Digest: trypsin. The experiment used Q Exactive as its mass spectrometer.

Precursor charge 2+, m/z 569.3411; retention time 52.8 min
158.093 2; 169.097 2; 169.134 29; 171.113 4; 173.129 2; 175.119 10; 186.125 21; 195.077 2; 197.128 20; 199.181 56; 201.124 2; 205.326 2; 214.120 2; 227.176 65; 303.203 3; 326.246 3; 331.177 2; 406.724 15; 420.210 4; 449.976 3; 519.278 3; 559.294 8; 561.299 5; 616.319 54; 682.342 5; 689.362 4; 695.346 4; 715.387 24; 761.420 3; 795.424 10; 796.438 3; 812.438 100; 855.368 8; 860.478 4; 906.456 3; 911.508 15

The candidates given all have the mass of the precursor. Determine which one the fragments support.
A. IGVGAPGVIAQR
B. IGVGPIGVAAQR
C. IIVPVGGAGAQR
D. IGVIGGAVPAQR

Answer: C
The counts of b and y ions that match are 2 for A, 2 for B, 9 for C and 2 for D.

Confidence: 99%
Annotated peaks:
y1-NH3+ 158.093
VP-CO internal 169.134
y1+ 175.119
VP internal 197.128
a2+ 199.181
VGG internal 214.120
b2+ 227.176
b3+ 326.246
y9++ 406.724
y6+ 559.294
y7+ 616.319
y8+ 715.387
y9+ 812.438
y10+ 911.508